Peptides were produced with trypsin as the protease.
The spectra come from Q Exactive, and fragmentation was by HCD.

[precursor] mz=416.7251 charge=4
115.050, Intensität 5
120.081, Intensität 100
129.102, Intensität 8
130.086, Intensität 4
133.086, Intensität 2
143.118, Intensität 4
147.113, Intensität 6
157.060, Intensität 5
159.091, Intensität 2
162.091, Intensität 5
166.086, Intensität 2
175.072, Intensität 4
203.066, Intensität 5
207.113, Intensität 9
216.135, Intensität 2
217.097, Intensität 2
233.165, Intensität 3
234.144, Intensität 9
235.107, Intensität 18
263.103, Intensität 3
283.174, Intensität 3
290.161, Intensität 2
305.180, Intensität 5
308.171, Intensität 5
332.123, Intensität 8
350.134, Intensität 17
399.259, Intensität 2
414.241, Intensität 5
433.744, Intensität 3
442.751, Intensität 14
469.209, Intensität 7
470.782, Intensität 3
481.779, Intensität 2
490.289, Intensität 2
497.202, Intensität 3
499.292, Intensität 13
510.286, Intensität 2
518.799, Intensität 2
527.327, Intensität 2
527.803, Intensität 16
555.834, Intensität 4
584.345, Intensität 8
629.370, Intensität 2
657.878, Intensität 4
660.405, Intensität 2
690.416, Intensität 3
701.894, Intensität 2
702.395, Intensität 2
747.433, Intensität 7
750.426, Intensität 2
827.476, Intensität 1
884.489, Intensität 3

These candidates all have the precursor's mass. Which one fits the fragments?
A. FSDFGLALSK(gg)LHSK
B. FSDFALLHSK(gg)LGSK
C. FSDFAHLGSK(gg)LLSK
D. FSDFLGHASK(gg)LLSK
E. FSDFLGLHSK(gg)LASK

Candidate E.

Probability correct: 99%
Peaks accounted for: 120.081 [immonium F]; 129.102 [y1-18]; 130.086 [y1-17]; 147.113 [y1]; 175.072 [SD-28 internal]; 203.066 [SD internal]; 207.113 [a2]; 216.135 [y2-18]; 217.097 [b2-18]; 234.144 [y2]; 235.107 [b2]; 263.103 [DF internal]; 305.180 [y3]; 308.171 [GLH internal]; 332.123 [b3-18]; 350.134 [b3]; 433.744 [y7-18^2]; 442.751 [y7^2]; 469.209 [a4]; 490.289 [y8-18^2]; 497.202 [b4]; 499.292 [y8^2]; 518.799 [y9-18^2]; 527.803 [y9^2]; 584.345 [y10^2]; 657.878 [y11^2]; 660.405 [y5]; 747.433 [y6]; 884.489 [y7]